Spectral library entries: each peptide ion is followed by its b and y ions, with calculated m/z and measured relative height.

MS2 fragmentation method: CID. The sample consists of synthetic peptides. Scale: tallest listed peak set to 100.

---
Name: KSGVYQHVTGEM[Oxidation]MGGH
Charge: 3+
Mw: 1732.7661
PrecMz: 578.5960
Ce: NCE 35
masses: [270.120,372.224,401.160,418.157,450.240,467.691,500.764,529.275,535.287,536.221,548.196,593.796,663.346,677.238,681.782,731.316,732.834,734.260,759.827,761.345,789.856,800.405,803.343,835.307,899.473,934.376,1000.521,1071.435]
heights: [3.0,3.0,44.0,3.0,35.0,3.0,13.0,6.0,3.0,8.0,10.0,6.0,9.0,3.0,9.0,3.0,3.0,24.0,23.0,5.0,10.0,23.0,100.0,73.0,2.0,10.0,2.0,2.0]
annotation: ["y3","b4","y4","y8++","b8++","y9++","b9++","b10++","b5","y10++","y5","b11++","b6","y6","y12++","y13++","b13++","y7","y14++","b14++","b15++","b7","y15++","y8","b8","y9","b9","y10"]

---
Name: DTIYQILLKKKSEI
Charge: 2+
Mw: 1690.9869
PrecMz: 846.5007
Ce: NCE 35
masses: [330.166,348.177,423.276,476.271,493.229,536.360,600.390,604.366,621.288,672.916,681.921,716.432,732.461,734.372,738.463,780.953,788.987,958.630,960.540,1071.714,1088.635,1199.772,1216.730,1344.825,1362.836,1475.920]
heights: [6.4,1.1,3.2,26.6,4.3,5.3,7.4,37.2,9.6,67.0,31.9,27.7,43.6,19.2,10.6,100.0,52.1,35.1,12.8,21.3,2.1,8.5,25.5,7.4,6.4,1.1]
annotation: ["b3","y3","y7++","y4","b4","y9++","y10++","y5","b5","b11++","y11++","b12++","y6","b6","y12++","b13++","y13++","y8","b8","y9","b9","y10","b10","b11","y11","y12"]

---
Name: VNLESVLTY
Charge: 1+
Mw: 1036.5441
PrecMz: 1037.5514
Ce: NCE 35
masses: [396.213,456.245,495.281,543.277,582.313,642.346,711.356,755.430,824.440,856.477,938.483]
heights: [1.1,4.3,9.7,5.4,3.2,34.4,3.2,36.5,4.3,100.0,2.1]
annotation: ["y3","b4","y4","b5","y5","b6","y6","b7","y7","b8","y8"]

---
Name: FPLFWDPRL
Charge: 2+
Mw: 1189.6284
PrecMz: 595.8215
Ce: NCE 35
masses: [245.128,358.213,385.256,500.283,505.281,522.287,530.274,686.362,691.360,806.387,833.430,946.515,1043.567]
heights: [2.0,3.0,100.0,6.0,4.0,22.0,2.0,8.0,4.0,100.0,6.0,5.0,5.0]
annotation: ["b2","b3","y3","y4","b4","y8++","b8++","y5","b5","b6","y6","y7","y8"]

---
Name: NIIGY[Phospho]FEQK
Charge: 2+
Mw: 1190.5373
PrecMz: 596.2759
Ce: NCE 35
masses: [228.134,341.218,398.240,482.712,539.254,551.282,641.269,794.312,851.333,917.380,964.418,1045.439]
heights: [24.0,21.0,2.0,17.0,4.0,4.0,3.0,6.0,65.0,1.0,100.0,3.0]
annotation: ["b2","b3","b4","y7++","y8++","y4","b5","y5","y6","b7","y7","b8"]

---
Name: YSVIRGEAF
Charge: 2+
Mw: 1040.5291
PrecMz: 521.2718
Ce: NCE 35
masses: [166.086,237.123,251.103,350.171,366.166,396.224,403.214,423.187,438.732,439.740,463.255,579.289,619.356,676.378,692.373,791.441,805.420,876.457,878.473]
heights: [38.0,43.0,40.0,10.0,1.0,19.0,4.0,13.0,48.0,1.0,9.0,46.0,36.0,5.0,84.0,100.0,67.0,100.0,22.0]
annotation: ["y1","y2","b2","b3","y3","y7++","b7++","y4","b8++","y8++","b4","y5","b5","b6","y6","y7","b7","b8","y8"]

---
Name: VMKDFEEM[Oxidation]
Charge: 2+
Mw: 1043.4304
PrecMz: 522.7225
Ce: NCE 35
masses: [166.053,231.116,295.096,359.211,375.678,407.668,424.138,440.199,473.188,474.238,571.207,621.307,686.234,750.349,814.329,879.392,945.369]
heights: [16.0,19.0,10.0,5.0,1.0,2.0,6.0,3.0,4.0,7.0,5.0,13.0,23.0,23.0,100.0,31.0,14.0]
annotation: ["y1","b2","y2","b3","b6++","y6++","y3","b7++","y7++","b4","y4","b5","y5","b6","y6","b7","y7"]

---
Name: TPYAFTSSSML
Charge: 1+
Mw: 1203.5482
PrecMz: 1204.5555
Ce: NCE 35
masses: [350.174,433.208,524.238,580.277,625.286,681.324,768.356,772.355,843.392,855.388,942.420,1006.455,1073.461,1103.508]
heights: [3.1,7.7,1.5,30.8,4.6,26.1,10.8,13.8,9.2,10.8,24.6,6.2,100.0,3.1]
annotation: ["y3","b4","y5","b5","y6","b6","b7","y7","y8","b8","b9","y9","b10","y10"]

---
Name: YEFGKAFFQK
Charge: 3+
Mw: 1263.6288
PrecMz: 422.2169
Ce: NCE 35
masses: [147.113,293.113,320.676,384.724,413.235,440.182,486.769,551.290,569.308,625.298,640.345]
heights: [3.0,25.0,1.0,2.0,14.0,2.0,100.0,16.0,3.0,1.0,4.0]
annotation: ["y1","b2","y5++","y6++","y7++","b3","y8++","y9++","y4","b5","y5"]